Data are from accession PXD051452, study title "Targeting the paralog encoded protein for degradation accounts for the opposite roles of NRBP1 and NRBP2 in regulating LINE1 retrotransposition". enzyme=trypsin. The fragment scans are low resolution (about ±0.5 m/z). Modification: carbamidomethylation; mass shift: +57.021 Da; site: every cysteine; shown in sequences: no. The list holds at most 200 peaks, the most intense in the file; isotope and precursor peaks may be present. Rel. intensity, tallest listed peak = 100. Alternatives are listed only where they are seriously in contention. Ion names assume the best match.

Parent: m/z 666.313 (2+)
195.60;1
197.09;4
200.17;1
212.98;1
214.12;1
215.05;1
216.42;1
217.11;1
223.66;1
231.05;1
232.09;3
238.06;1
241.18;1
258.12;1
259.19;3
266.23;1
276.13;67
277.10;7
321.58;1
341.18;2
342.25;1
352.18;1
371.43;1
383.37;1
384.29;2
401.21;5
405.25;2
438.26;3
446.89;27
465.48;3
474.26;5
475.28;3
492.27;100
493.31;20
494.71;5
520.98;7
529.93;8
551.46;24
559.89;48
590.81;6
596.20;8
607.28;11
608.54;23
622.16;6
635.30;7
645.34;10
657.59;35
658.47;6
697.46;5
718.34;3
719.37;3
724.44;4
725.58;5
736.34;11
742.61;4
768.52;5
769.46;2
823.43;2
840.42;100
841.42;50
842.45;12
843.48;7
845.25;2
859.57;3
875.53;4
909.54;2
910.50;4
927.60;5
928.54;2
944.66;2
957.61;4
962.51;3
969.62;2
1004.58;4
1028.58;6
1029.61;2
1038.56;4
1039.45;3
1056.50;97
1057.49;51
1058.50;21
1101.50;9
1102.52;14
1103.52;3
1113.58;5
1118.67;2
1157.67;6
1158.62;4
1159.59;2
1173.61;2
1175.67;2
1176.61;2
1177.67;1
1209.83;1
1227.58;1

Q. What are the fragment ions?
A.
276.13	y2
405.25	y3
492.27	y4
607.28	y5
736.34	y6
446.89	y7(2+)
559.89	y9(2+)
596.20	b5
840.42	b7
1056.50	b9
1157.67	b10
259.19	y2-NH3
474.26	y4-H2O
718.34	y6-H2O
1101.50	y9-NH3
197.09	b2-NH3
909.54	b8-H2O
910.50	b8-NH3
1038.56	b9-H2O
657.59	p-H2O(2+)
493.31	y4+i
841.42	b7+i
1057.49	b9+i
1158.62	b10+i

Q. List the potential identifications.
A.
* VNPEREDSETR - high